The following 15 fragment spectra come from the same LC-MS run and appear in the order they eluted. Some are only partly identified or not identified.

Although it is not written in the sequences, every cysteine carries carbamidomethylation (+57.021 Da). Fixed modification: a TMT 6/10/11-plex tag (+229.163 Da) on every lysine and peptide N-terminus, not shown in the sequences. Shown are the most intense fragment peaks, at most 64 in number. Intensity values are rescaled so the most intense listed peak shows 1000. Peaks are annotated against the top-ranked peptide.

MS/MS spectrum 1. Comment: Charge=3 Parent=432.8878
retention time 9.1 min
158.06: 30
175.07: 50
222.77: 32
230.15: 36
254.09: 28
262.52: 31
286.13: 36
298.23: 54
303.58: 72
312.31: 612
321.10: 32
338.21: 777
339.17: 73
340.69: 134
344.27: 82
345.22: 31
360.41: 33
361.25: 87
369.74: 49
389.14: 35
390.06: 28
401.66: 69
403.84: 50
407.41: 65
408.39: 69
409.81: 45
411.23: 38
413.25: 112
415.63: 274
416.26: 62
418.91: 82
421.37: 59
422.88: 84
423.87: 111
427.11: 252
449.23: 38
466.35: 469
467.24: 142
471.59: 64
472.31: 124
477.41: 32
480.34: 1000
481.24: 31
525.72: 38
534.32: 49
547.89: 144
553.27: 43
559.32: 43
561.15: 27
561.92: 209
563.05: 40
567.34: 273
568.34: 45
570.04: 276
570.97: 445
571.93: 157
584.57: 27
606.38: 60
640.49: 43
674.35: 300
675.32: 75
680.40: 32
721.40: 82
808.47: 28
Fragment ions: y1 +R at 175.07 | y2 +Y at 338.21 | y3 +E at 467.24 | y4^2 +R at 312.31 | y5^2 +D at 369.74 | y6^2 +S at 413.25 | y7^2 +Q at 477.41 | b1 +N at 344.27 | b2 +Q at 472.31 | b3 +S at 559.32 | b4 +D at 674.35 | b5^2 +R at 415.63 | b6^2 +E at 480.34 | b7^2 +Y at 561.92 | y3-H2O at 449.23 | y5-NH3 at 721.40 | parent-H2O^3 at 427.11 | b4 M+1 at 675.32
Proposed peptide: NQSDREYR
Conf.: 0.99
Runners-up: none found

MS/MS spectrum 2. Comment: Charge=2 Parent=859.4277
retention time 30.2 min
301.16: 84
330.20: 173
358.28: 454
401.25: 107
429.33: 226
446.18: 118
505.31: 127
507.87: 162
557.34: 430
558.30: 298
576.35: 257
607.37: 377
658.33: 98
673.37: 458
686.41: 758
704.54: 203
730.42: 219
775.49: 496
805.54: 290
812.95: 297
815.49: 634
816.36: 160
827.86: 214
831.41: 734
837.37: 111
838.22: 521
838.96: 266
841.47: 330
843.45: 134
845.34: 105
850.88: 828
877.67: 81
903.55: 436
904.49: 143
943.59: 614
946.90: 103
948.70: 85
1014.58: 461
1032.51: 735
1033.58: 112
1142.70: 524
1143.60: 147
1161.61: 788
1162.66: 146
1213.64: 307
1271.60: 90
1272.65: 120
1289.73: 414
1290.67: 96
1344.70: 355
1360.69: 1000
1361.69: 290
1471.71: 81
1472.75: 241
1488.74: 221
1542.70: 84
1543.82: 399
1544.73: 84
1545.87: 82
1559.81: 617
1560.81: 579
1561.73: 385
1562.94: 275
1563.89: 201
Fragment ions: y4 at 505.31 | y5 +A at 576.35 | y6 +Q at 704.54 | y7 +A at 775.49 | y8 +Q at 903.55 | y9 +E at 1032.51 | y10 +E at 1161.61 | y11 +Q at 1289.73 | y12 +A at 1360.69 | b1 +Q at 358.28 | b2 +A at 429.33 | b3 +Q at 557.34 | b4 +E at 686.41 | b5 +E at 815.49 | b6 +Q at 943.59 | b7 +A at 1014.58 | b8 +Q at 1142.70 | b9 +A at 1213.64 | b10 +M at 1344.70 | b11 +Q at 1472.75 | b12 +A at 1543.82 | y11-H2O at 1271.60 | y11-NH3 at 1272.65 | a1 at 330.20 | a2 at 401.25 | parent-H2O^2 at 850.88 | b5 M+1 at 816.36 | y8 M+1 at 904.49 | y9 M+1 at 1033.58 | y10 M+1 at 1162.66 | y11 M+1 at 1290.67 | y12 M+1 at 1361.69 | b12 M+1 at 1544.73
Proposed peptide: QAQEEQAQAMQAR
Conf.: 0.99
Runners-up: none found

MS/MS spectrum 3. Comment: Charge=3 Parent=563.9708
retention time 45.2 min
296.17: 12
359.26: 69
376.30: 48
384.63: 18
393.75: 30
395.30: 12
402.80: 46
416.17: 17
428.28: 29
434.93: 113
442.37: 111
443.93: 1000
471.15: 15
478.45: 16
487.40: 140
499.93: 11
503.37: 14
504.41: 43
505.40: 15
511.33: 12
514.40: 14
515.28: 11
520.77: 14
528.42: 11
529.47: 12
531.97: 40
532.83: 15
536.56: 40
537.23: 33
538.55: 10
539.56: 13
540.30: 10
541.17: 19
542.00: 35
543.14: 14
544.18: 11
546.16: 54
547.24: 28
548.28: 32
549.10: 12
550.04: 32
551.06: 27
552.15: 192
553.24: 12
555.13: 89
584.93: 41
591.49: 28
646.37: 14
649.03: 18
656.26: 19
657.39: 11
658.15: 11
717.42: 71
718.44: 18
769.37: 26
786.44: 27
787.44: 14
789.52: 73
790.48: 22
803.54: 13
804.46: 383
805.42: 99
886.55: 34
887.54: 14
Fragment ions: y1 +K at 376.30 | y2 +Q at 504.41 | y3 +S at 591.49 | y5 +PT at 789.52 | y6 +P at 886.55 | y6^2 at 443.93 | b6 at 717.42 | b7 +S at 804.46 | b7^2 at 402.80 | y6-H2O^2 at 434.93 | b7-H2O at 786.44 | b7-H2O^2 at 393.75 | b8-H2O^2 at 442.37 | b11-H2O^2 at 584.93 | y7^2 or y2-NH3 at 487.40 | y2 M+1 at 505.40 | b6 M+1 at 718.44 | b7-H2O M+1 at 787.44 | y5 M+1 at 790.48 | b7 M+1 at 805.42 | y6 M+1 at 887.54
Proposed peptide: GGMNGASPPTSQK
Conf.: 0.98
Runners-up: none found

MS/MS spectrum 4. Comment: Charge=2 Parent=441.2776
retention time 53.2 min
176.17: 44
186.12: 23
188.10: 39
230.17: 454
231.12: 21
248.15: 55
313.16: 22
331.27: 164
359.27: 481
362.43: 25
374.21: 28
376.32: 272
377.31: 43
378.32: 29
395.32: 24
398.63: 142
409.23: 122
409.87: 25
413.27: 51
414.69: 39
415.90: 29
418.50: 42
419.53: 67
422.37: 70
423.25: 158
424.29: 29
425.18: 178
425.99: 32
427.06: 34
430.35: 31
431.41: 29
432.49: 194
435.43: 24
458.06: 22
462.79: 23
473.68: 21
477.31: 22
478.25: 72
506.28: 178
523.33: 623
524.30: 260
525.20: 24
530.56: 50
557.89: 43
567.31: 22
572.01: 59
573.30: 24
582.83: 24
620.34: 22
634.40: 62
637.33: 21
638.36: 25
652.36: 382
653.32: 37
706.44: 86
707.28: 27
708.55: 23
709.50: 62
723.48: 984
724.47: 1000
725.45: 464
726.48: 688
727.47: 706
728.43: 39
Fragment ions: none
Proposed peptide: unidentified

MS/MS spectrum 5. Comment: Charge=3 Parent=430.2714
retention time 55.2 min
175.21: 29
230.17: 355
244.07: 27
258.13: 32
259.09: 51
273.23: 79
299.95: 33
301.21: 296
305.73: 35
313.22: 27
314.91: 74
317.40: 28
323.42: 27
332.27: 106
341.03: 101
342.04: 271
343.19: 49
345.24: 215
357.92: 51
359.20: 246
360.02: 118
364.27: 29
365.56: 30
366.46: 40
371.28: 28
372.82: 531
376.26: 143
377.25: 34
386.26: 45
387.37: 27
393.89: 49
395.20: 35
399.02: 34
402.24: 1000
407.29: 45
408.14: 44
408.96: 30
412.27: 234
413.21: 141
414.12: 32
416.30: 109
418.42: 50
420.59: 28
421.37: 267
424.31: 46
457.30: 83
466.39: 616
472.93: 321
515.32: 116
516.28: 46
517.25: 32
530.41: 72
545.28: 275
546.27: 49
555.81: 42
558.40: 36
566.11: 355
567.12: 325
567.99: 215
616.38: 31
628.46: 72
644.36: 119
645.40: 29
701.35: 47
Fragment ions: y1 +K at 376.26 | y4^2 +VLR at 372.82 | y6^2 +AE at 472.93 | b1 +D at 345.24 | b2 +A at 416.30 | b3 +E at 545.28 | b4 +V at 644.36 | b6^2 +LR at 457.30 | y1-NH3 at 359.20 | y2-NH3 at 515.32 | y3-NH3 at 628.46 | y1 M+1 at 377.25 | y2-NH3 M+1 at 516.28 | b3 M+1 at 546.27
Proposed peptide: DAEVLRK
Conf.: 0.75
Runners-up: none found

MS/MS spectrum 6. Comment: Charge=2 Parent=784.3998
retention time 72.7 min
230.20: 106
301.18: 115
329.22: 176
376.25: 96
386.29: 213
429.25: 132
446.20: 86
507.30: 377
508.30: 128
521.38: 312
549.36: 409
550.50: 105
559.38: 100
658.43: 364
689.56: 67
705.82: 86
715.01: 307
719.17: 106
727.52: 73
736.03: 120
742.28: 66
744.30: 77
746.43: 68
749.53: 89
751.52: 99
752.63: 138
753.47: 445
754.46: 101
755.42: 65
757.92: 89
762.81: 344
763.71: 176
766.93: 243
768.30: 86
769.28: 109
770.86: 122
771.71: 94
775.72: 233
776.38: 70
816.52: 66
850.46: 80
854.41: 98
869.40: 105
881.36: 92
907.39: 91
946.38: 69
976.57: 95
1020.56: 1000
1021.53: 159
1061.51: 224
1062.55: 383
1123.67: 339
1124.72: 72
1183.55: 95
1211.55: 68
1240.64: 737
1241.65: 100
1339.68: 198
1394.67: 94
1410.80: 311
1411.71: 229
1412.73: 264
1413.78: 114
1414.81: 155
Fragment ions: y1 +K at 376.25 | y2 +M at 507.30 | y4 +ED at 751.52 | b1 +V at 329.22 | b3 +TE at 559.38 | b6 +EEE at 946.38 | b7 +D at 1061.51 | a1 at 301.18 | parent-H2O^2 at 775.72 | y2 M+1 at 508.30
Proposed peptide: VTEEEEDMK
Conf.: 0.90
Runners-up: none found

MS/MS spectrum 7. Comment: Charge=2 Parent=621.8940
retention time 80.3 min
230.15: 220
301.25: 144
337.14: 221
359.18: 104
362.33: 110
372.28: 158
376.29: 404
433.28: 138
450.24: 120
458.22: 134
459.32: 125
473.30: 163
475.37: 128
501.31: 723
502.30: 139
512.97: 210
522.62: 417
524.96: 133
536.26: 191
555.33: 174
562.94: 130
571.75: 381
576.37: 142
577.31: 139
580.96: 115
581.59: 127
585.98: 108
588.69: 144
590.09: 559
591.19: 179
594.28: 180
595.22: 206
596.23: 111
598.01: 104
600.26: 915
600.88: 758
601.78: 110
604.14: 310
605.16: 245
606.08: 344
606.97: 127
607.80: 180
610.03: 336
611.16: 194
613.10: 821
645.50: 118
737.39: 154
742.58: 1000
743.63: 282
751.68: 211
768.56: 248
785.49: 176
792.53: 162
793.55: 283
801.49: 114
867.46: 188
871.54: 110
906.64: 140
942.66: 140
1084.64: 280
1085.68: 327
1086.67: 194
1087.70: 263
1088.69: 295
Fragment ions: y1 +K at 376.29 | y2 +V at 475.37 | y4 +GL at 645.50 | y5 +P at 742.58 | y6 +E at 871.54 | y7 +A at 942.66 | b1 +A at 301.25 | b2 +A at 372.28 | b3 +E at 501.31 | b6 +PGL at 768.56 | b7 +V at 867.46 | a3 at 473.30 | parent-H2O^2 at 613.10 | b3 M+1 at 502.30 | y5 M+1 at 743.63
Proposed peptide: AAEPGLVK
Conf.: 0.95
Runners-up: none found

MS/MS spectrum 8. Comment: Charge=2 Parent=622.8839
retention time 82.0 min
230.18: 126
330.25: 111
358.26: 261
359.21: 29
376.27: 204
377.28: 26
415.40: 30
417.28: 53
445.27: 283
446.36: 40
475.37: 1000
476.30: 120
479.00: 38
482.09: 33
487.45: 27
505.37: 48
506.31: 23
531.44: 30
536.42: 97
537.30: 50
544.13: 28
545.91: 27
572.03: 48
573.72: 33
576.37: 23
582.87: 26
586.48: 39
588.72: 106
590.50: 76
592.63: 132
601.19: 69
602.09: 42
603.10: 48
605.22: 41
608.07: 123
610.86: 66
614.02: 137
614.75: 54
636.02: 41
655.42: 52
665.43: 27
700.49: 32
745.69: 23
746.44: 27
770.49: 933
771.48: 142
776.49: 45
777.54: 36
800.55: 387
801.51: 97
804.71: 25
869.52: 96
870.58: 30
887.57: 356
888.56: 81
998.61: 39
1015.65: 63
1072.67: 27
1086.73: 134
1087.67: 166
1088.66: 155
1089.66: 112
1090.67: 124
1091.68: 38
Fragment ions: y1 +K at 376.27 | y2 +V at 475.37 | y3 +D at 590.50 | y5 +PI at 800.55 | y6 +S at 887.57 | b1 +Q at 358.26 | b2 +S at 445.27 | b4 +PI at 655.42 | b5 +D at 770.49 | b6 +V at 869.52 | a1 at 330.25 | a2 at 417.28 | parent-H2O^2 at 614.02 | y1 M+1 at 377.28 | b2 M+1 at 446.36 | y2 M+1 at 476.30 | b5 M+1 at 771.48 | y5 M+1 at 801.51 | y6 M+1 at 888.56
Proposed peptide: QSPIDVK
Conf.: 0.70
Runners-up: none found

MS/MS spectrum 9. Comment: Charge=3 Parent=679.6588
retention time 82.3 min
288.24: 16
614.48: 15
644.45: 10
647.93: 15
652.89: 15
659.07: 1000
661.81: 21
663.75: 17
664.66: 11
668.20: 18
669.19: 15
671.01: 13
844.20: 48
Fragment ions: none
Proposed peptide: none found

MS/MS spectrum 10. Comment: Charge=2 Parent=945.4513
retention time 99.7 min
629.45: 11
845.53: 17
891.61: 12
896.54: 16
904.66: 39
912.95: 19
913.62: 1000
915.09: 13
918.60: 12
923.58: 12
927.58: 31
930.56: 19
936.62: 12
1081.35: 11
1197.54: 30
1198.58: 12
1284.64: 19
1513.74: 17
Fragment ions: y11 at 1197.54 | y11 M+1 at 1198.58
Proposed peptide: M(+15.99)TQSPSSMYASLGER
Conf.: 0.60
Runners-up: none found

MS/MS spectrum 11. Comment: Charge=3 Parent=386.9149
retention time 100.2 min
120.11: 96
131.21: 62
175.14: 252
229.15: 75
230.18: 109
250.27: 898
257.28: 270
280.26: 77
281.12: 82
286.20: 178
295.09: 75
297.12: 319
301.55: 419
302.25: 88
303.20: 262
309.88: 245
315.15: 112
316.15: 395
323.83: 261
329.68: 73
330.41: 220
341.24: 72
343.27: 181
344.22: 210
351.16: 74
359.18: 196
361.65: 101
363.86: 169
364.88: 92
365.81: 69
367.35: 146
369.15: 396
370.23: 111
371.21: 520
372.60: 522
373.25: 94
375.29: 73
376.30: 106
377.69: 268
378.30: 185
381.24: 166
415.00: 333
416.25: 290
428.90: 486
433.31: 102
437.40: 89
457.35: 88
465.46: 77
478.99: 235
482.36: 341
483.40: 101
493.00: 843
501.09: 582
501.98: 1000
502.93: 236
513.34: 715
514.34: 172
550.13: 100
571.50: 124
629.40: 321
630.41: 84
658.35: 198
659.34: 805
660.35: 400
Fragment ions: y1 +R at 175.14 | y2 +Q at 303.20 | y3 +L at 416.25 | y4 +P at 513.34 | y4^2 at 257.28 | b2^2 +RL at 250.27 | b3^2 +F at 323.83 | b4^2 +P at 372.60 | b5^2 +L at 428.90 | b6^2 +Q at 493.00 | y2-NH3 at 286.20 | b2-NH3 at 482.36 | b3-NH3 at 629.40 | parent-H2O^3 at 381.24 | imm F at 120.11 | b2-NH3 M+1 at 483.40 | y4 M+1 at 514.34 | b3-NH3 M+1 at 630.41
Proposed peptide: RLFPLQR
Conf.: 0.60
Runners-up: RIFPLQR, probability 0.15

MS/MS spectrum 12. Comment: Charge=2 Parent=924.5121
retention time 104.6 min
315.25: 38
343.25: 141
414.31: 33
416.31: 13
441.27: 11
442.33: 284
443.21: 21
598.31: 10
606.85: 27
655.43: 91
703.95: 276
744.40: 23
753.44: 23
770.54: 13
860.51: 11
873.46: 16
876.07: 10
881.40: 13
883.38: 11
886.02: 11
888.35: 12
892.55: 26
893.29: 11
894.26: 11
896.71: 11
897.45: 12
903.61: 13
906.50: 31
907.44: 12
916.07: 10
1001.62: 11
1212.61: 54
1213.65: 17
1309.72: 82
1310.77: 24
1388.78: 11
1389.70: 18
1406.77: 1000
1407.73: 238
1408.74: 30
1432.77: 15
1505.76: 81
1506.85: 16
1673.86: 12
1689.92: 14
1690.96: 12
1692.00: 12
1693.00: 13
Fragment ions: none
Proposed peptide: no peptide assigned

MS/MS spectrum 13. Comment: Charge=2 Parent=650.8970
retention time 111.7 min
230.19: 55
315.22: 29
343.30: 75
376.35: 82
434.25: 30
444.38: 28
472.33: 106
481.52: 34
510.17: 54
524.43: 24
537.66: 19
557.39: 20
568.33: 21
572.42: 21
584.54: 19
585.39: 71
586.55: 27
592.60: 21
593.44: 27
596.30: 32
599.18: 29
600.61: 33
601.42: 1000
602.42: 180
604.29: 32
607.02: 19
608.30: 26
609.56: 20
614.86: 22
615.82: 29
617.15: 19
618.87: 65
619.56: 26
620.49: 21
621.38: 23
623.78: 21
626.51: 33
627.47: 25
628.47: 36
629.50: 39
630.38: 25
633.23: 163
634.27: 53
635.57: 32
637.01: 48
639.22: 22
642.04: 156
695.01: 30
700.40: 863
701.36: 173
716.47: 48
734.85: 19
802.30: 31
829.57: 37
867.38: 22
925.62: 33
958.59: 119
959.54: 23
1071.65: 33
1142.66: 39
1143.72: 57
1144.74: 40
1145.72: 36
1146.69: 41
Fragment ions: none
Proposed peptide: unassigned

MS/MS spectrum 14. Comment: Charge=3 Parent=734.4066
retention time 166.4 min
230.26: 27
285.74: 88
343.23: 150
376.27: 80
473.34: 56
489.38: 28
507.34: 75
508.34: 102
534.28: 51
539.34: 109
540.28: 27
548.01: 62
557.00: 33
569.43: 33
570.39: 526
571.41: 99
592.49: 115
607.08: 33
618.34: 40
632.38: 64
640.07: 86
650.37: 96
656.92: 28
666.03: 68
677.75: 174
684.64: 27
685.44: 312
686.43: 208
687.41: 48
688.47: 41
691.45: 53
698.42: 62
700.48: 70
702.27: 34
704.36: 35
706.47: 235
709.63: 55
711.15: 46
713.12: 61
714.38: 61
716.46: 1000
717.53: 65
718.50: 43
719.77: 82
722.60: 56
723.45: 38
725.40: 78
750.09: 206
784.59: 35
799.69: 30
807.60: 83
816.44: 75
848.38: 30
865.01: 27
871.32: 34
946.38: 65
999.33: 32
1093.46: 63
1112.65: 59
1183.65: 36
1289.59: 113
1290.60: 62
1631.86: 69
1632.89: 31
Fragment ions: y1 +K at 376.27 | y2 +P at 473.34 | y3 +P at 570.39 | y3^2 at 285.74 | y4 +D at 685.44 | y5 +V at 784.59 | b1 +I at 343.23 | b3 +PV at 539.34 | b9 at 1112.65 | b9^2 at 557.00 | b10 +A at 1183.65 | b10^2 at 592.49 | b11^2 +M(+15.99) at 666.03 | b14 +SVD at 1631.86 | b14^2 at 816.44 | b15^2 +P at 865.01 | b9-H2O^2 at 548.01 | b11-H2O^2 at 656.92 | b12-H2O^2 at 700.48 | b14-H2O^2 at 807.60 | b13-H2O^2 or y13-NH3^2 at 750.09 | b3 M+1 at 540.28 | y3 M+1 at 571.41 | b14 M+1 at 1632.89
Proposed peptide: IPVFPNGSAAM(+15.99)SVDPPK
Conf.: 0.99
Runners-up: none found

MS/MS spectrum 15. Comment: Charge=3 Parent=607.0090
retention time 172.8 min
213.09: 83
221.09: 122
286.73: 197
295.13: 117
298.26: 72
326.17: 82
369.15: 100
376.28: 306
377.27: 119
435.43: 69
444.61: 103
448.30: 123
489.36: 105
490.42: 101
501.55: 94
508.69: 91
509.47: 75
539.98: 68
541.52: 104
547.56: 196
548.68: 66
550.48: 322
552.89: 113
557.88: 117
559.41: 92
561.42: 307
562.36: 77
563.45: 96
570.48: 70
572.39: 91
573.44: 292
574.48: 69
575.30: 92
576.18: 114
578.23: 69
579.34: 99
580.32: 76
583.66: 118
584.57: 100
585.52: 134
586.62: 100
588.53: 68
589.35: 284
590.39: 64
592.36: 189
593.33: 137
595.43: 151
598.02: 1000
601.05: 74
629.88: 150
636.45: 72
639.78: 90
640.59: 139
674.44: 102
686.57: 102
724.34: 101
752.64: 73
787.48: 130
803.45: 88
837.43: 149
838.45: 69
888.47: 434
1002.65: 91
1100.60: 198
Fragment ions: y4 at 448.30 | y5 +L at 561.42 | y6 +I at 674.44 | y7 +E at 803.45 | b3 +RAD at 572.39 | b3^2 at 286.73 | b6^2 +TLT at 444.61 | b8^2 +EE at 573.44 | b9^2 +I at 629.88 | b10^2 +L at 686.57 | parent-H2O^3 at 601.05 | y5 M+1 at 562.36
Proposed peptide: RADTLTEEILSSVR
Conf.: 0.70
Runners-up: none found

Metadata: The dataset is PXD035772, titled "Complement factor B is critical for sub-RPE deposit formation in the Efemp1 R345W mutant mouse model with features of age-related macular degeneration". This sample is of Mus musculus origin. The sample was digested using trypsin. The instrument was Orbitrap Fusion Lumos, and the fragmentation method was CID. Fragments were measured at unit resolution, so match them within 0.5 m/z.